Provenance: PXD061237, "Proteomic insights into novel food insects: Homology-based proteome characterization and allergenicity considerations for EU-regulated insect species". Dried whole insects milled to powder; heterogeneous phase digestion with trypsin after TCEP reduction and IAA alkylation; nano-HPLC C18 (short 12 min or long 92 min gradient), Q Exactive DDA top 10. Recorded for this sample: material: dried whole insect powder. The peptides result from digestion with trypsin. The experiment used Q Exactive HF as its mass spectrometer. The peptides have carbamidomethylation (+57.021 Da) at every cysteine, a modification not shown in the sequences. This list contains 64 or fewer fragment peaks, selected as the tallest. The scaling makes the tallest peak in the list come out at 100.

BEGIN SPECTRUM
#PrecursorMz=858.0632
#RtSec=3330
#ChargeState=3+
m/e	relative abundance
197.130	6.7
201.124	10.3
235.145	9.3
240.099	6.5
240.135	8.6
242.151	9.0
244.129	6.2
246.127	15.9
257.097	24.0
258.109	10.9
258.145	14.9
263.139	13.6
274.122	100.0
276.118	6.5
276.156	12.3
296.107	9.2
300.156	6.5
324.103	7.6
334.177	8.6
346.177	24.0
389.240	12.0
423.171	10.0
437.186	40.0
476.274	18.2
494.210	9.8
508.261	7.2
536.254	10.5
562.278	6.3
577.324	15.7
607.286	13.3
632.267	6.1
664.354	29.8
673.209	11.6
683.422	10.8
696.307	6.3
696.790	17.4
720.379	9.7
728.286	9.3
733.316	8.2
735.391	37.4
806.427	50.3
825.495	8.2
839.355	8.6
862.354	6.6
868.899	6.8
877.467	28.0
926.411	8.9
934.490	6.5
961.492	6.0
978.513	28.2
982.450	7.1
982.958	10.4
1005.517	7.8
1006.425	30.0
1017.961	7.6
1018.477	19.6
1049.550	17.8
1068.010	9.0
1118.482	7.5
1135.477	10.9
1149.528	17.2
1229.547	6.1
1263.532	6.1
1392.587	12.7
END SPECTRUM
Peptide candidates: {"LCYVALDFEQEMATAAASTSLEK with an aluminium ion in place of three protons (+23.958 Da) (unlocalised)": 0.90}
Observed mass: 2571.168 Da
Identified fragments: {"b2": 274.122, "y8": 806.427, "b3": 437.186, "y7": 735.391, "b8": 1006.425, "y6": 664.354, "y10": 978.513, "y9": 877.467, "y4": 476.274, "y11": 1049.550, "a2": 246.127, "y5": 577.324, "y2-H2O": 258.145, "int(YV)": 263.139, "b5": 607.286, "b11": 1392.587, "y2": 276.156, "y3": 389.240, "b9": 1135.477, "int(EQ)": 258.109, "b4": 536.254, "int(SL)": 201.124, "int(CYV)": 423.171, "int(CYVA)": 494.210, "b6": 720.379, "int(YV-CO)": 235.145, "int(CY-CO)": 296.107, "int(YVA)": 334.177, "int(CY)": 324.103, "a4": 508.261, "int(EQ-H2O)": 240.099, "int(STS)": 276.118, "int(ATA)": 244.129, "b10": 1263.532, "y10-NH3": 961.492}